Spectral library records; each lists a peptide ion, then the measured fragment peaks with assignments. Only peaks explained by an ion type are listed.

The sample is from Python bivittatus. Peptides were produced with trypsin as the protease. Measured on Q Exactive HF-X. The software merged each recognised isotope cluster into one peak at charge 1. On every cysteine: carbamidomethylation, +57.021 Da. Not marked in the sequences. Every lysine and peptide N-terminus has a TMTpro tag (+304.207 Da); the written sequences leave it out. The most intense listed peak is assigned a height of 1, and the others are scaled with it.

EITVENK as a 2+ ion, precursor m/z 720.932
305.214 [0.217] [cleaved tag] 406.262 [0.081] [a1] 434.257 [0.487] [b1] 451.320 [0.245] [y1] 519.346 [0.058] [a2]
547.341 [0.250] [b2] 565.363 [0.246] [y2] 620.394 [0.022] [a3] 630.378 [0.060] [b3-H2O] 648.389 [0.279] [b3]
676.396 [0.033] [y3-H2O] 694.406 [0.249] [y3] 711.925 [0.032] [prec-H2O^2] 729.447 [0.073] [b4-H2O] 747.457 [0.207] [b4]
793.474 [0.124] [y4] 848.504 [0.025] [a5] 876.500 [0.246] [b5] 894.521 [0.200] [y5] 990.543 [0.082] [b6]
991.530 [0.060] [b6 13C] 1007.608 [0.121] [y6] 1440.855 [1.000] [prec]
Certainty: very strong, 99%

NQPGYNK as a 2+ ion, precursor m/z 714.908
136.076 [0.019] [imm(Y)] 305.214 [0.140] [cleaved tag] 391.263 [0.035] [a1] 419.257 [0.299] [b1] 451.320 [0.128] [y1]
519.321 [0.155] [a2] 547.316 [0.450] [b2] 565.363 [0.146] [y2] 644.370 [0.018] [b3] 701.390 [0.052] [b4]
705.904 [0.015] [prec-H2O^2] 728.428 [0.055] [y3] 785.449 [0.068] [y4] 836.458 [0.042] [a5] 864.453 [0.104] [b5]
882.500 [0.722] [y5] 978.493 [0.104] [b6] 993.533 [0.087] [y6-NH3] 1010.559 [0.044] [y6] 1428.809 [1.000] [prec]
Certainty: very strong, 99%

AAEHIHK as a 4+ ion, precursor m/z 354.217
110.072 [1.000] [imm(H)] 223.155 [0.251] [internal-HI-CO] 249.098 [0.165] [internal-EH-H2O] 251.150 [0.184] [internal-HI] 267.109 [0.189] [internal-EH]
305.214 [0.723] [cleaved tag] 320.135 [0.058] [internal-AEH-H2O] 338.146 [0.170] [internal-AEH] 348.257 [0.218] [a1] 351.235 [0.054] [y3^2]
362.182 [0.032] [internal-EHI-H2O] 376.252 [0.755] [b1] 380.192 [0.085] [internal-EHI] 419.294 [0.043] [a2] 447.289 [0.257] [b2]
451.230 [0.043] [internal-AEHI] 451.320 [0.454] [y1] 484.286 [0.019] [y5^2] 548.336 [0.029] [a3] 570.369 [0.020] [y2-H2O]
576.331 [0.262] [b3] 588.379 [0.804] [y2] 701.463 [0.085] [y3] 713.390 [0.240] [b4] 826.474 [0.020] [b5]
838.521 [0.129] [y4] 949.553 [0.103] [y5-H2O] 1038.600 [0.046] [y6] 1413.841 [0.020] [prec]
Certainty: very strong, 99%